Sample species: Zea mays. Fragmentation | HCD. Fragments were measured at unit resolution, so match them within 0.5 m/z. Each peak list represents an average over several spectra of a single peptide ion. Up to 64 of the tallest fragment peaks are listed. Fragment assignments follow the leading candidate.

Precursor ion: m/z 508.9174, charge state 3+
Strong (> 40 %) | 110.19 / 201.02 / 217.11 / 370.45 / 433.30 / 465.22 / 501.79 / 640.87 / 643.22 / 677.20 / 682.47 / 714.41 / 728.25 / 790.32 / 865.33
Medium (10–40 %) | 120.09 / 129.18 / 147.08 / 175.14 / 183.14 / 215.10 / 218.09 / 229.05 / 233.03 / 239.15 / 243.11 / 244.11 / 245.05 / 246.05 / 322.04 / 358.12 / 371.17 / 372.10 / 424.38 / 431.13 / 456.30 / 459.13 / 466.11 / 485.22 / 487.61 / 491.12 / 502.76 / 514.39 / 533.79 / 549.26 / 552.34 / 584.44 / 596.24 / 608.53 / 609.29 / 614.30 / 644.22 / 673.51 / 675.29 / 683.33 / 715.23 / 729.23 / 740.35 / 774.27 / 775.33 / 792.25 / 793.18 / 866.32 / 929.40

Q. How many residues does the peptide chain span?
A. The peptide is 12 residues long.

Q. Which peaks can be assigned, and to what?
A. [(175.14, "y1"), (322.04, "y2"), (549.26, "y4"), (792.25, "y6"), (929.40, "y7"), (465.22, "y7(2+)"), (533.79, "y8(2+)"), (584.44, "y9(2+)"), (640.87, "y10(2+)"), (714.41, "y11(2+)"), (245.05, "b2"), (358.12, "b3"), (459.13, "b4"), (596.24, "b5"), (424.38, "b7(2+)"), (217.11, "a2"), (110.19, "immonium H"), (120.09, "immonium F"), (793.18, "y6 iso1")]

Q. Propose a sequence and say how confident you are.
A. PFITHHNELNM(ox)R
Confidence in the match: 0.99

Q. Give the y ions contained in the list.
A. y1, y2, y4, y6, y7, y8, y9, y10 and y11.

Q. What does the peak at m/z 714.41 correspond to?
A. What appears at m/z 714.41 is y11(2+), namely the last 11 residues (FITHHNELNMR), charge 2+.

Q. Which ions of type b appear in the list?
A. b2, b3, b4, b5 and b7.